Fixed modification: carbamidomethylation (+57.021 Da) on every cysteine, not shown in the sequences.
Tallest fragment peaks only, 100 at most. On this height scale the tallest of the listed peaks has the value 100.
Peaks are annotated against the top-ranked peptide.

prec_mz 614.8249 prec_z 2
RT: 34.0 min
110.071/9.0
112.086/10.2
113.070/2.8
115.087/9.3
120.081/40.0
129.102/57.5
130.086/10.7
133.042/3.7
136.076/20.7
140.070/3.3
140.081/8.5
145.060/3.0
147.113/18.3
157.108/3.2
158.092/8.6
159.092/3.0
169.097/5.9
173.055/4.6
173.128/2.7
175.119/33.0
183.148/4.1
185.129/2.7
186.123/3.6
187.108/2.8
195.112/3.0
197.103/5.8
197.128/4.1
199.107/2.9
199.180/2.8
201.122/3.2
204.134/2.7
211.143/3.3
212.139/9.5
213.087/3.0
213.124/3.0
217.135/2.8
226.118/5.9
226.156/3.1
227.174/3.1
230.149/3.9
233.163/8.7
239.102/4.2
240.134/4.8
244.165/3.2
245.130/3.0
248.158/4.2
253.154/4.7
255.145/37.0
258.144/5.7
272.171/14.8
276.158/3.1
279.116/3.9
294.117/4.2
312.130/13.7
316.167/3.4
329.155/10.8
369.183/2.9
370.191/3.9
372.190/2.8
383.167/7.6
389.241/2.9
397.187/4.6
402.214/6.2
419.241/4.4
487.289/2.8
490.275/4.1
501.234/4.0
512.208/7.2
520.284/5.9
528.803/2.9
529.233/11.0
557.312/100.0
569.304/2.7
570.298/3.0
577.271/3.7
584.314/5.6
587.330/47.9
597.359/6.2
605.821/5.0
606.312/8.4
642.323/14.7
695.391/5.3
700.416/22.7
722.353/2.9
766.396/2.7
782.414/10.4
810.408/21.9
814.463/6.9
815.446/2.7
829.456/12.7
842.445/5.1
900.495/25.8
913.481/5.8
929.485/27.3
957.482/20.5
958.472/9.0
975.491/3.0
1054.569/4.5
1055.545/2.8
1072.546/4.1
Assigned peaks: {"y1 +R": 175.119, "y2 +P": 272.171, "y3 +F": 419.241, "y4 +A": 490.275, "y5 +P": 587.330, "y6 +L": 700.416, "y7 +E": 829.456, "y8 +A": 900.495, "y9++ +R": 528.803, "y10++ +G": 557.312, "b2 +DG": 173.055, "b3 +R": 329.155, "b5 +AE": 529.233, "b6 +L": 642.323, "b7++ +P": 370.191, "b8 +A": 810.408, "b9 +F": 957.482, "y1-H2O": 157.108, "y1-NH3": 158.092, "y2-NH3": 255.145, "y3-NH3": 402.214, "y5-NH3": 570.298, "y9-NH3++": 520.284, "b3-NH3": 312.130, "b4-NH3": 383.167, "b5-NH3": 512.208, "b7-NH3": 722.353, "a2": 145.060, "a8": 782.414, "a9": 929.485, "precursor-H2O++": 605.821, "precursor-NH3++": 606.312, "int. PA": 169.097, "int. LP-CO": 183.148, "int. LP": 211.143, "int. FP-CO": 217.135, "int. FP": 245.130, "int. PAF": 316.167, "R-NH3 immonium": 112.086, "F immonium": 120.081}
Top hit: DGRAELPAFPR (prob. 99%)
PTMs: none
Calculated mass: 1227.6360 Da
Precursor neutral mass: 1227.635 Da
Residues whose order the peaks leave open: none

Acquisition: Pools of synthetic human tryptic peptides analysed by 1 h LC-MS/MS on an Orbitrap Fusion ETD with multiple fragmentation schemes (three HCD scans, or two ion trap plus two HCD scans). Sample conditions: run type: standard. Note that fragmentation was by HCD. These are synthetic peptides, not a digest.